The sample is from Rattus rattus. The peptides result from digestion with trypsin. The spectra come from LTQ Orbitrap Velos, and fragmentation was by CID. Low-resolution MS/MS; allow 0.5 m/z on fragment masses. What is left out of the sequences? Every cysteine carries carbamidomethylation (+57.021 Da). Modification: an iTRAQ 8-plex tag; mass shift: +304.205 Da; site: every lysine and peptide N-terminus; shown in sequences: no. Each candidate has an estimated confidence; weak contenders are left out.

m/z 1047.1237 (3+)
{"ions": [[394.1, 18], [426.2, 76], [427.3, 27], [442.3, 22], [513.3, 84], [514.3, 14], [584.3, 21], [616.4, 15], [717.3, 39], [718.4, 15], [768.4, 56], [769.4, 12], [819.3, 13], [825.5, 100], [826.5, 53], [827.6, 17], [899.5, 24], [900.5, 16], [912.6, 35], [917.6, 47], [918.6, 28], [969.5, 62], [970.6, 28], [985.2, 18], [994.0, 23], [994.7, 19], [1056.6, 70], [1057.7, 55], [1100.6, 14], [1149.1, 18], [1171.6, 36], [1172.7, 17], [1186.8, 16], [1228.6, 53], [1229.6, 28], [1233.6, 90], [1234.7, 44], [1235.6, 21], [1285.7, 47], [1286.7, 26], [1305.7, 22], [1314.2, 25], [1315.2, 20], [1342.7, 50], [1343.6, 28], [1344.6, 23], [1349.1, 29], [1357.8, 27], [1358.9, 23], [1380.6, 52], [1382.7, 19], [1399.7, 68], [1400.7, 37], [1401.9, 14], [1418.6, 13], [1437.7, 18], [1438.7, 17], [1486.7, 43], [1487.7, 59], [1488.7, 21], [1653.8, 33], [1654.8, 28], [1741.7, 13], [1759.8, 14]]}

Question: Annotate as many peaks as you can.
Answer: y4 (426.2), y5 +S (513.3), y6 +A (584.3), y8 +PS (768.4), y9 +G (825.5), y10 +S (912.6), y11 +G (969.5), y12 +S (1056.6), y13 +D (1171.6), y14 +G (1228.6), y15 +G (1285.7), y16 +G (1342.7), y17 +G (1399.7), y18 +S (1486.7), y21 +GSE (1759.8), b1 +H (442.3), b3 +CD (717.3), b5 +SI (917.6), b8 +NSD (1233.6), b9 +F (1380.6), b10 +G (1437.7), b12 +SE (1653.8), b17++ (985.2), b22++ (1186.8), b25++ +PSA (1314.2), b26++ +S (1357.8), y17-NH3 (1382.7), b7-H2O (1100.6), b21-H2O++ (1149.1), b14++ or b5-H2O (899.5), y4 M+1 (427.3), y5 M+1 (514.3), b3 M+1 (718.4), y8 M+1 (769.4), y9 M+1 (826.5), b5 M+1 (918.6), y11 M+1 (970.6), y12 M+1 (1057.7), y13 M+1 (1172.7), y14 M+1 (1229.6), b8 M+1 (1234.7), y15 M+1 (1286.7), y16 M+1 (1343.6), y17 M+1 (1400.7), b10 M+1 (1438.7), b12 M+1 (1654.8)

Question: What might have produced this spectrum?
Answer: HCDSINSDFGSESGGGGDSGSGPSASPGPR, confident

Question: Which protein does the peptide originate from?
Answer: Serine/threonine-protein kinase Nek9 (Nek9, A0A8I6AQL7, Rattus norvegicus), residues 10 to 39.

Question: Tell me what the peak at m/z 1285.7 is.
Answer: The signal at m/z 1285.7 is annotated y15: the last 15 residues (GGDSGSGPSASPGPR), charge 1+.

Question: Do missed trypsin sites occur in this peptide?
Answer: There are none.